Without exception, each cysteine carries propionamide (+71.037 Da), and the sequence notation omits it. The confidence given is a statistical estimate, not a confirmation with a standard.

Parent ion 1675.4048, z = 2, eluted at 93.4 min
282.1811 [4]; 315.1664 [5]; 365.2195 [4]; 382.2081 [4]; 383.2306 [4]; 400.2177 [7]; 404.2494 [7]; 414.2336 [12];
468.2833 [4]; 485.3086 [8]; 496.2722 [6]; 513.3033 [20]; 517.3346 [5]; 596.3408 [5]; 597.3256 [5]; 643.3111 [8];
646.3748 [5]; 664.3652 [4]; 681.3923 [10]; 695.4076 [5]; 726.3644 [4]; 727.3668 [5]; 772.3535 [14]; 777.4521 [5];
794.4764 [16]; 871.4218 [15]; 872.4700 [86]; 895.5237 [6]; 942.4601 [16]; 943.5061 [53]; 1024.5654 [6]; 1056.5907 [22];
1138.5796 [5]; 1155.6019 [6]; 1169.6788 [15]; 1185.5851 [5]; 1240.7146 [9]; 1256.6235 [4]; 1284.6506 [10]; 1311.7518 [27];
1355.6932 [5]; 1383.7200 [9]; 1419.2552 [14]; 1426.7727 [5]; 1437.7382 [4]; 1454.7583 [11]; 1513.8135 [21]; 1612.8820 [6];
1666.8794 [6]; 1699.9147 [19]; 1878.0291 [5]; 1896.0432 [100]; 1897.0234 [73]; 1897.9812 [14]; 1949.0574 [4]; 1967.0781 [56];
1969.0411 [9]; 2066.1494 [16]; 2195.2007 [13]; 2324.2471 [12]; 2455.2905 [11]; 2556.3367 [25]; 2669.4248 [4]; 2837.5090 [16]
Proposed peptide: VVSNLPAITMEEVAPVSVSDAALLAPEEIKEK
Chance of being right: 99%
Other possibilities: none in contention
Modified residues: none
Chemical formula: C148H249N35O50S
Theoretical neutral mass: 3348.7738 Da
Cleavages seen: 23 of 31
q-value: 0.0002
Neutral mass: 3348.795 Da
Order not fixed by the main ion series: V1-N4, P6-A7, P15-V16, P26-E27, K30-K32
Peak labels:
y3: 404.2494
y4: 517.3346
y5: 646.3748
y7: 872.4700
y8: 943.5061
y9: 1056.5907
y10: 1169.6788
y11: 1240.7146
y12: 1311.7518
y13: 1426.7727
y14: 1513.8135
y15: 1612.8820
y16: 1699.9147
y18: 1896.0432
y19: 1967.0781
y20: 2066.1494
y21: 2195.2007
y22: 2324.2471
y23: 2455.2905
y24: 2556.3367
y25: 2669.4248
y27: 2837.5090
y27^2: 1419.2552
b4: 400.2177
b5: 513.3033
b7: 681.3923
b8: 794.4764
b9: 895.5237
b11: 1155.6019
b12: 1284.6506
b13: 1383.7200
b14: 1454.7583
y18-H2O: 1878.0291
y19-H2O: 1949.0574
y20-H2O^2: 1024.5654
b4-H2O: 382.2081
b5-NH3: 496.2722
b7-NH3: 664.3652
b8-NH3: 777.4521
b11-NH3: 1138.5796
b14-NH3: 1437.7382
a5: 485.3086
parent-NH3^2: 1666.8794
int(LPA): 282.1811
int(SNL): 315.1664
int(PAIT): 383.2306
int(VSNL): 414.2336
int(PEEIK): 597.3256
int(PAITME): 643.3111
int(PEEIKE): 726.3644

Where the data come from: Sample organism: Homo sapiens. Experimental condition: material: anti-Flag immunoprecipitate from whole-cell lysate; extract: Flag affinity pull-down, SDS-PAGE gel bands. The enzyme used for digestion was trypsin. How were the spectra acquired? On Q Exactive HF, using HCD.